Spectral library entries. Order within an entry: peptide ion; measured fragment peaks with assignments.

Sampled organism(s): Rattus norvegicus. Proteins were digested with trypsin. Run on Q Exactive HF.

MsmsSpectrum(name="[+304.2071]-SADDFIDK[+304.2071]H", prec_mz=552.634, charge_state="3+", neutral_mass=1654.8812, mz_array=[110.071,120.081,136.076,156.077,159.092,175.119,230.170,232.177,233.165,233.180,235.108,288.203,305.214,323.225,388.288,392.247,405.314,428.242,432.258,440.283,451.320,461.304,463.284,520.341,548.337,564.403,566.346,570.368,576.331,578.310,588.379,621.354,661.421,689.415,692.335,693.337,703.406,750.911,751.423,808.489,812.411,816.490,839.403,840.405,891.481,913.399,925.493,948.528,953.489,963.559,1068.517,1078.584,1085.543,1104.652,1316.592,1335.613,1345.655,1347.650,1472.824,1477.736,1481.746,1495.752,1498.760,1655.887], intensity_array=[49.7,50.8,2.4,69.6,1.6,2.6,9.1,1.8,2.3,3.8,1.7,4.0,25.9,6.8,22.8,7.2,1.9,1.9,1.8,2.4,9.8,3.3,6.1,2.1,15.7,2.1,3.5,3.4,3.6,18.2,29.9,2.0,4.1,1.6,4.3,100.0,33.5,5.9,2.5,2.3,11.8,9.0,1.8,50.2,2.1,1.7,2.8,3.6,7.5,6.1,21.1,3.4,6.7,4.5,2.2,3.5,2.1,1.9,5.0,2.3,4.4,9.0,6.0,7.2], assignment=["Imm-H","Imm-F","","y1","","","","","","","","","cleaved tag","","","b1","","","","","","","b2","internal-DK[+304.2071]-CO","internal-DK[+304.2071]","","","y2-H2O","","b3","y2","","internal-IDK[+304.2071]","","","b4","y3","b8++","","internal-FIDK[+304.2071]","a5","y4","","b5","","","a6","","b6","y5","b7","y6","","","","","","","","","","","","p"])
Est. probability: 99%

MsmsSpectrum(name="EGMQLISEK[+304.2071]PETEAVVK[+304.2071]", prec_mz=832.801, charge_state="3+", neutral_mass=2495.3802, mz_array=[141.102,169.097,187.071,214.155,230.170,242.150,260.106,300.101,305.214,317.127,318.112,328.150,335.138,351.202,388.288,411.187,428.160,430.211,446.170,451.320,483.256,514.232,528.230,531.259,541.243,550.388,559.254,562.351,590.348,621.389,627.295,649.384,649.455,720.494,734.473,741.361,762.467,849.536,853.446,875.479,875.552,950.583,969.479,1069.523,1105.569,1122.549,1158.672,1176.683,1238.575,1255.584,1275.675,1289.693,1320.714,1374.742,1452.858,1608.980,1663.918,1668.934,1738.022,1782.019,1807.044,1825.054,1937.135,2050.220], intensity_array=[5.8,8.8,11.3,6.2,13.1,7.3,19.4,25.6,22.5,21.8,9.1,6.9,7.4,5.6,32.5,11.0,35.3,5.5,22.5,58.5,5.5,11.4,8.6,10.3,20.5,66.8,26.5,14.0,7.7,9.3,6.6,55.5,30.3,28.6,5.5,6.0,35.1,13.8,7.1,7.2,14.2,17.8,7.0,9.1,7.5,6.7,7.4,89.5,6.4,29.5,9.6,5.7,11.7,6.0,9.9,42.2,6.2,31.8,20.0,12.6,7.9,100.0,53.7,18.6], assignment=["","","b2","internal-QL-CO","","internal-QL","internal-MQ","b3-H2O","cleaved tag","internal-GMQ","b3","internal-PET","","","","","b4-H2O","internal-GMQL","b4","y1","","","internal-PETEA","a5","b5-H2O","y2","b5","internal-EK[+304.2071]","","","internal-PETEAV","internal-SEK[+304.2071]","y3","y4","","b7-H2O","internal-ISEK[+304.2071]","y5","","","","y6","","","","","y8-H2O","y8","","","","","b9","","","y9","","","y10","","y11-H2O","y11","",""])
Est. probability: 99%

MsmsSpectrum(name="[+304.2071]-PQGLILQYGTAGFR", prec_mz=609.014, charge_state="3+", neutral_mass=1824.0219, mz_array=[110.071,120.081,136.076,158.092,175.119,199.180,230.170,238.082,242.150,247.107,266.077,305.214,323.225,348.256,362.182,379.209,388.288,404.282,418.299,419.293,434.257,450.245,451.320,508.203,529.308,530.326,546.357,571.316,586.345,587.347,600.347,649.347,672.436,699.428,700.431,718.478,754.354,771.378,785.520,789.405,798.443,813.515,837.425,838.429,881.425,882.410,899.436,911.525,926.600,951.513,977.483,995.496,1012.521,1054.657,1100.577,1125.606,1216.581,1243.607,1270.710,1329.612,1383.793,1417.765,1457.700,2006.190], intensity_array=[8.3,15.1,14.0,4.0,12.4,3.9,4.4,5.7,7.2,2.7,9.9,10.1,4.9,2.8,3.3,6.0,3.0,3.4,2.9,3.2,3.5,6.2,10.9,3.2,4.4,14.9,2.8,2.9,3.2,87.3,6.6,4.9,19.1,4.2,100.0,3.6,2.9,59.1,5.8,3.1,6.2,49.6,2.8,8.4,9.2,16.0,40.9,2.6,10.4,3.5,3.2,2.8,31.1,3.9,6.1,6.5,13.8,7.0,5.9,2.8,3.3,3.9,3.5,3.6], assignment=["","Imm-F","Imm-Y","y1-NH3","y1","","","","internal-LQ","","","cleaved tag","","","y3-NH3","y3","","","","","","y4","","","","b2","","","","b3","","","a4","","b4","","y7-NH3","y7","a5","","","b5","","","y8-H2O","y8-NH3","y8","","b6","","","y9-NH3","y9","b7","","y10","","","","","","","",""])
Est. probability: 99%

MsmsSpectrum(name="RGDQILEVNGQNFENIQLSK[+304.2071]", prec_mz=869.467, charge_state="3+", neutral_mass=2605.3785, mz_array=[110.071,120.081,200.139,230.170,234.124,242.150,262.118,277.118,283.104,300.130,305.214,323.225,329.157,388.288,391.161,451.320,457.215,538.352,542.307,566.347,570.299,651.436,655.388,683.383,761.485,762.468,779.495,784.431,812.426,851.516,883.499,892.578,893.432,911.494,952.562,985.461,997.543,1006.521,1006.621,1025.537,1064.542,1077.558,1082.559,1089.622,1135.665,1182.621,1193.595,1206.600,1210.618,1296.666,1307.636,1324.660,1443.735,1454.707,1471.729,1572.777,1600.769,1697.791,1714.812,1799.902,1810.875,1827.900,2450.274,2606.387], intensity_array=[16.2,17.7,7.6,9.8,6.1,5.8,5.7,4.7,4.6,7.2,8.2,7.2,11.6,6.3,8.5,43.6,8.0,100.0,9.6,5.0,20.9,67.3,12.3,42.0,15.9,24.7,58.2,12.4,76.6,6.5,14.8,12.9,8.2,49.0,6.8,8.0,5.4,6.2,12.8,41.5,5.1,7.4,17.3,6.9,6.7,14.1,6.0,4.9,35.9,7.3,13.9,37.7,11.2,8.1,29.4,7.4,14.1,5.8,11.9,6.7,4.5,11.1,7.7,7.6], assignment=["","Imm-F","","","internal-NF-CO","internal-QI","internal-NF","internal-FE","","internal-NGQ","cleaved tag","","b3","","internal-NFE","y1","b4","y2","a5","","b5","y3","a6","b6","y4-H2O","y4-NH3","y4","a7","b7","","a8","y5","","b8","","","a9","","y6","b9","b10-H2O","","b10","","y7","a11","b11-NH3","","b11","a12","b12-NH3","b12","a13","b13-NH3","b13","a14","b14","b15-NH3","b15","a16","b16-NH3","b16","y19","p"])
Est. probability: 99%